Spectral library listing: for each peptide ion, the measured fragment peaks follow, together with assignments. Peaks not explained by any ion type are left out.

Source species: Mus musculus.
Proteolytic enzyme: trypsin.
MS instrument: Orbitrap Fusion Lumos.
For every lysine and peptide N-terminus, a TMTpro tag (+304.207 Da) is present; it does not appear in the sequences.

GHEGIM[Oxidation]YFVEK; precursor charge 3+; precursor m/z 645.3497
(120.080 0.04) "immonium F"
(136.075 0.03) "immonium Y"
(283.110 0.07) "internal M[Oxidation]Y-CO"
(283.143 0.03) "internal YF-CO"
(305.213 0.04) "intact tag"
(311.105 0.06) "internal M[Oxidation]Y"
(311.138 0.02) "internal YF"
(318.147 0.03) "internal GIM[Oxidation]"
(362.235 0.05) "b1"
(451.318 0.31) "y1"
(458.173 0.04) "internal M[Oxidation]YF"
(471.298 0.07) "a2"
(499.293 0.20) "b2"
(562.350 0.08) "y2-H2O"
(580.360 0.54) "y2"
(600.341 0.05) "a3"
(628.335 0.20) "b3"
(661.418 0.01) "y3-H2O"
(667.347 0.01) "b4-H2O"
(679.428 0.47) "y3"
(685.357 0.76) "b4"
(770.445 0.49) "a5"
(780.430 0.03) "b5-H2O"
(798.440 0.48) "b5"
(808.484 0.01) "y4-H2O"
(826.497 0.30) "y4"
(881.477 0.29) "b6-CH4SO"
(927.466 0.05) "b6-H2O"
(945.476 1.00) "b6"
(989.559 0.17) "y5"
(1044.540 0.06) "b7-CH4SO"
(1072.596 0.05) "y6-CH4SO"
(1080.543 0.18) "a7"
(1090.527 0.01) "b7-H2O"
(1108.539 0.31) "b7"
(1136.592 0.02) "y6"
(1191.608 0.07) "b8-CH4SO"
(1290.670 0.01) "b9-CH4SO"
Match confidence: 99%

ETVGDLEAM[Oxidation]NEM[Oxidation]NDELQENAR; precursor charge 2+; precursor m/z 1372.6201
(175.119 0.39) "y1"
(246.156 0.21) "y2"
(305.216 0.14) "intact tag"
(360.198 0.24) "y3"
(406.261 0.27) "a1"
(434.257 0.86) "b1"
(535.305 0.42) "b2"
(606.379 0.17) "a3"
(634.372 0.21) "b3"
(730.381 0.24) "y6"
(806.420 1.00) "b5"
(859.425 0.58) "y7"
(919.498 0.22) "b6"
(1048.542 0.34) "b7"
(1119.588 0.25) "b8"
(1171.531 0.18) "y10-CH4SO"
Match confidence: 99%

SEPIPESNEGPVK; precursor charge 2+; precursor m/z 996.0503
(227.101 0.07) "internal EP"
(305.213 0.22) "intact tag"
(314.133 0.05) "internal PES"
(364.251 0.05) "a1"
(392.245 0.37) "b1"
(428.176 0.04) "internal PESN"
(451.318 0.91) "y1"
(493.292 0.17) "a2"
(503.276 0.07) "b2-H2O"
(521.287 0.85) "b2"
(557.217 0.08) "internal PESNE"
(614.240 0.03) "internal PESNEG"
(618.339 0.26) "b3"
(647.438 0.36) "y3"
(703.428 0.54) "a4"
(704.454 0.50) "y4"
(731.424 1.00) "b4"
(815.492 0.07) "y5-H2O"
(833.501 0.12) "y5"
(930.524 0.04) "y6-NH3"
(947.544 0.09) "y6"
(957.518 0.09) "b6"
(1034.574 0.16) "y7"
(1044.551 0.04) "b7"
(1158.591 0.04) "b8"
(1163.619 0.04) "y8"
(1242.657 0.05) "y9-H2O"
(1243.655 0.15) "y9-NH3"
(1260.671 0.67) "y9"
(1287.633 0.09) "b9"
(1344.656 0.05) "b10"
(1453.789 0.04) "y11-NH3"
(1470.805 0.09) "y11"
Match confidence: 99%